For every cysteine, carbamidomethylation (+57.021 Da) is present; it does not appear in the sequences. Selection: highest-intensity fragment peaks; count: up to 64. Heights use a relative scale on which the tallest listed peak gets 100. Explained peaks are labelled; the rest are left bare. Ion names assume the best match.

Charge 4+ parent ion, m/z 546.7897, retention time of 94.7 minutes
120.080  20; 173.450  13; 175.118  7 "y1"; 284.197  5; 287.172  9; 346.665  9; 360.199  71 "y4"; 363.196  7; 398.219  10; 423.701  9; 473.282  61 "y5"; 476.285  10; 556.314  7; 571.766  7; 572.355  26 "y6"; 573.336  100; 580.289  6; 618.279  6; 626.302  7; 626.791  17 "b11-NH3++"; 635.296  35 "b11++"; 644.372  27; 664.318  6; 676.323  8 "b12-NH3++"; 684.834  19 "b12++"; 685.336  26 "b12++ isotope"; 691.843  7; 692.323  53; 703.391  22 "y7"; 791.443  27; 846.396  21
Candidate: VPEEEKDTNVQVLMVLGAGR [highly likely, 90%]
Modifications: none; Molecular formula: C93H158N26O32S; Calculated mass: 2183.1256 Da; Intensity explained: 44%; Bond coverage: 7 of 19; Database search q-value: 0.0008; Source protein: Protein arginine N-methyltransferase 5 (PRMT5, O14744); Organism: Homo sapiens

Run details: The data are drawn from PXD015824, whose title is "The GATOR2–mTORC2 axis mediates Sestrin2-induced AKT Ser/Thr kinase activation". The sample comes from Homo sapiens. Sample details: strain: HepG2; material: cell lysate; extract: anti-Flag pull-down; time: 24 h after adenovirus. The protease used was trypsin. Tandem mass spectra were obtained on Orbitrap Fusion by means of HCD fragmentation.